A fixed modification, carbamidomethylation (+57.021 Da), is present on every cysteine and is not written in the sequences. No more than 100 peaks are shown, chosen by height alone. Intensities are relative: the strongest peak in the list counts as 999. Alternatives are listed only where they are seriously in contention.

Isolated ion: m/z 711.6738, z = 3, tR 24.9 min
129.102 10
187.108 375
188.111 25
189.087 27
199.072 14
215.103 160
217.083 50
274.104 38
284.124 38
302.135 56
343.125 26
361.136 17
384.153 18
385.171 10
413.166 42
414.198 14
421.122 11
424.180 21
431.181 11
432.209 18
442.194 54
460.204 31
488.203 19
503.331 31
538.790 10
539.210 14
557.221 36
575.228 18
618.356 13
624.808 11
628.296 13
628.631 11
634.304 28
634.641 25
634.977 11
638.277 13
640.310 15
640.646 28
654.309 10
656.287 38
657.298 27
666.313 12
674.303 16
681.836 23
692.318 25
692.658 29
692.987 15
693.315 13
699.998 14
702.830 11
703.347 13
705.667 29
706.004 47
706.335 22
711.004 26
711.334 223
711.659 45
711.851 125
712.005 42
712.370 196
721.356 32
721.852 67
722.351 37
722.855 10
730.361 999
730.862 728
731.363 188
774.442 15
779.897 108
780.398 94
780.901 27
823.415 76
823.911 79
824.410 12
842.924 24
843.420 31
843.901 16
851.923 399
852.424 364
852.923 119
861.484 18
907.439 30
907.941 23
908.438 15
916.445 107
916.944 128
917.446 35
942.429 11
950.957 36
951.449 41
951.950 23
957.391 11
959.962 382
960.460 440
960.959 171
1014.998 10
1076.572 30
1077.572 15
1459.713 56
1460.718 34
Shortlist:
1. DVSEGSVPNGDSQSGVDSLRK 0.99
Elemental formula: C85H141N27O37
Intensity explained: 84%
Bond coverage: 14 of 20
Precursor neutral mass: 2132.000 Da
Residues the ladder does not order: D1-V2, S12-Q13, G15-V16, S18-K21
Matched peaks:
y1-H2O	129.102
a2	187.108
a2 isotope	188.111
internal-SE-CO	189.087
internal-SE-H2O	199.072
b2	215.103
internal-SE	217.083
internal-SEG	274.104
b3-H2O	284.124
b3	302.135
internal-SEGS	361.136
internal-PNGD	384.153
b4-H2O	413.166
b4	431.181
a5	460.204
b5	488.203
y4	503.331
y10 2+	538.790
b6-H2O	557.221
b6	575.228
y5	618.356
y12 2+	624.808
y19 3+	640.310
y19 3+ isotope	640.646
b7-H2O	656.287
b7	674.303
y13 2+	681.836
parent-H2O 3+	705.667
parent-NH3 3+	706.004
parent-NH3 3+ isotope	706.335
y14-H2O 2+	721.356
y14-NH3 2+	721.852
y14-NH3 2+ isotope	722.351
y14-NH3 2+ 2nd isotope	722.855
y14 2+	730.361
y14 2+ isotope	730.862
y14 2+ 2nd isotope	731.363
y7	774.442
y15 2+	779.897
y15 2+ isotope	780.398
y15 2+ 2nd isotope	780.901
y16 2+	823.415
y16 2+ isotope	823.911
y16 2+ 2nd isotope	824.410
y17-H2O 2+	842.924
y17-NH3 2+	843.420
y17 2+	851.923
y17 2+ isotope	852.424
y17 2+ 2nd isotope	852.923
y8	861.484
y18-H2O 2+	907.439
y18-H2O 2+ isotope	907.941
y18-H2O 2+ 2nd isotope	908.438
y18 2+	916.445
y18 2+ isotope	916.944
y18 2+ 2nd isotope	917.446
b10	942.429
y19-H2O 2+	950.957
y19 2+	959.962
y19 2+ isotope	960.460
y19 2+ 2nd isotope	960.959
y10	1076.572
y10 isotope	1077.572
y14	1459.713
y14 isotope	1460.718

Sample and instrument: The sample: run type: standard. Fragmented using HCD. Origin: chemical peptide synthesis.